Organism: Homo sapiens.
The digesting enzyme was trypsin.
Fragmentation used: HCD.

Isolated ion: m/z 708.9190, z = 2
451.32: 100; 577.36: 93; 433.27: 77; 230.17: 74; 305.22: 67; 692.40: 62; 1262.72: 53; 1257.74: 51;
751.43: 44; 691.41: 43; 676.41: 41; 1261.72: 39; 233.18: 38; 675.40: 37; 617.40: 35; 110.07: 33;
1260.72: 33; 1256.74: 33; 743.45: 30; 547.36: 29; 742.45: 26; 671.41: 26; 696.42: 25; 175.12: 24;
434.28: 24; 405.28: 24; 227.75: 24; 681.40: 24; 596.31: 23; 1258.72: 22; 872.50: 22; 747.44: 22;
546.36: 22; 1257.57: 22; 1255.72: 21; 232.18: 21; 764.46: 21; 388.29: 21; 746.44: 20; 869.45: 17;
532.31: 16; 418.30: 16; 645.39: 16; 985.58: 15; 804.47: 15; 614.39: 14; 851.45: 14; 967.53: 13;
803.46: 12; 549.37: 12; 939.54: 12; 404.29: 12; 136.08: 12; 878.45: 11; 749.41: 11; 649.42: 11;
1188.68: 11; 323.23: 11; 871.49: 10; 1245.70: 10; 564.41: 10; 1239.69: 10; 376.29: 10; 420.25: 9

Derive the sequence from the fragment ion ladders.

Precursor at m/z 708.9190 and 2+, hence neutral mass 1415.823 Da.

The y-ion series, read from the C-terminus, with a start of 19.018 (water plus a proton):
y1 451.32: +432.30 = K(+304.21)
y2 614.39: +163.07 = Y
y3 671.41: +57.02 = G
y4 742.45: +71.04 = A
y5 871.49: +129.04 = E
Difference between MH+ and the last y ion: 545.34 = perhaps L/I + Q, after taking off the terminal +304.21 (order unknown)

Take a proton (1.007) as the start and read the b series from the N-terminus:
b1 433.27: +432.26 = Q with the terminal +304.21
b2 546.36: +113.09 = L/I
b3 675.40: +129.04 = E
b4 746.44: +71.04 = A
b5 803.46: +57.02 = G
Remaining mass between the last b ion and MH+ - H2O: 595.36 = perhaps K(+304.21) + Y (order unknown)

The matched peptide is (tmtpro)-QIEAGYK(tmtpro), calculated mass 1415.827 Da. The ladders do not distinguish L from I.

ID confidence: almost certain, 99%
Fragment annotation: y1 at 451.32 | b1 at 433.27 | whole tag at 305.22 | b3 at 675.40 | y4 at 742.45 | y3 at 671.41 | a1 at 405.28 | b2 at 546.36 | b4 at 746.44 | y2 at 614.39 | b5 at 803.46 | imm(Y) at 136.08 | y5 at 871.49